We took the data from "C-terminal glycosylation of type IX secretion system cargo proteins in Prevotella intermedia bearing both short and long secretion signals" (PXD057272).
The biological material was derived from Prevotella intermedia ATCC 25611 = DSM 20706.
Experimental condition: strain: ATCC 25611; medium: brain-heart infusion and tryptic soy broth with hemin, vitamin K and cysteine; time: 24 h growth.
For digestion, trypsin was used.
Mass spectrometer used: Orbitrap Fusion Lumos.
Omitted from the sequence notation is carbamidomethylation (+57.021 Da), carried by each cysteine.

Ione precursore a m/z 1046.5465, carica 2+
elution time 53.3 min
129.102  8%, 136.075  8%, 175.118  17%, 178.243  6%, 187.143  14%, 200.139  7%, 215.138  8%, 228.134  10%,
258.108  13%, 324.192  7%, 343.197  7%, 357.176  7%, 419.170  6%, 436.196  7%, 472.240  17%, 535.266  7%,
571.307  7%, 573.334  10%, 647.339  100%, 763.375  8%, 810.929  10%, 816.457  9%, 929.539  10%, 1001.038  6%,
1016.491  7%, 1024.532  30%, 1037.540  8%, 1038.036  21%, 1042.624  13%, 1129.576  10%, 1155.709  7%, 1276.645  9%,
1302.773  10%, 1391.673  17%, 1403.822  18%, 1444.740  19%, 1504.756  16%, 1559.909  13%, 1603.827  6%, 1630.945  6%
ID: TLQEVIDFLNRDIVCTR
Chance of being right: 99%
Modifications: only the fixed ones
Formula: C90H150N26O29S
Calculated monoisotopic mass: 2091.0783 Da
Share of listed intensity explained: 66%
Measured neutral mass: 2091.078 Da
Ions assigned:
y1+ 175.118
y3+ 436.196
y4+ 535.266
y6+ 763.375
y10++ 647.339
y13++ 810.929
b2+ 215.138
b3+ 343.197
b4+ 472.240
b5+ 571.307
b12+ 1444.740
y3-NH3+ 419.170
y8-NH3+ 1016.491
y9-NH3+ 1129.576
y10-NH3+ 1276.645
y11-NH3+ 1391.673
y12-NH3+ 1504.756
y13-NH3+ 1603.827
a2+ 187.143
prec-H2O++ 1037.540
prec-NH3++ 1038.036
int(QE) 258.108
int(QEV) 357.176
Likely interfering peptide: NLSM[Oxidation]AGVTFIIIKDEVLGR [z=2] - b2+ 228.134, y5+ 573.334, y7+ 816.457, y8+ 929.539, y9+ 1042.624, y10+ 1155.709, y11+ 1302.773, y12+ 1403.822, y14+ 1559.909, y15+ 1630.945